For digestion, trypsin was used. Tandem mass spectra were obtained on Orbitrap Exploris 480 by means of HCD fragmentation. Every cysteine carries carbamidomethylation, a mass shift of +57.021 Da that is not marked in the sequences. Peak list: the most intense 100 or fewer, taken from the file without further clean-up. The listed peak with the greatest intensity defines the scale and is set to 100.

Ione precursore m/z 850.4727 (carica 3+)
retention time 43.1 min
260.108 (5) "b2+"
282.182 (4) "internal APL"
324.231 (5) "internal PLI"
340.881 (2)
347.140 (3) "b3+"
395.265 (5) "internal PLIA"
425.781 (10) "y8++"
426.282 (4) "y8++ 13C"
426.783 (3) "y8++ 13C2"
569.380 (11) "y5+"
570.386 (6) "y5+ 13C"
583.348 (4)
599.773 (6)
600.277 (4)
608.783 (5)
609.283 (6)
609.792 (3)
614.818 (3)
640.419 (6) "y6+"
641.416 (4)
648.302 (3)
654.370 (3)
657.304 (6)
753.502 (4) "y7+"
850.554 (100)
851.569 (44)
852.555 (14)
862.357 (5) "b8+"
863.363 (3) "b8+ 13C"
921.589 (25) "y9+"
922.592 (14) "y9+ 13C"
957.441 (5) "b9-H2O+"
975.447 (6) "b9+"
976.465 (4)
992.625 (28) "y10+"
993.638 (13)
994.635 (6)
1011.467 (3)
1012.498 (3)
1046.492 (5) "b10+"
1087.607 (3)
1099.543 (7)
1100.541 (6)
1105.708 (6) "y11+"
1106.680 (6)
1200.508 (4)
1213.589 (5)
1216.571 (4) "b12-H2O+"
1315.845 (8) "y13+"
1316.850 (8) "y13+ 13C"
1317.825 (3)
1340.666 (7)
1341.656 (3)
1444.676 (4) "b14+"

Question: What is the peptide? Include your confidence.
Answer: MQSESLADIATSPLIAAPLAPLLAR
Match probability: 99%
Runners-up: none

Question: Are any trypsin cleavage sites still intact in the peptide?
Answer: Missed cleavages: none.

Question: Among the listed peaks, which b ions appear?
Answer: b2, b3, b8, b9, b10 and b14.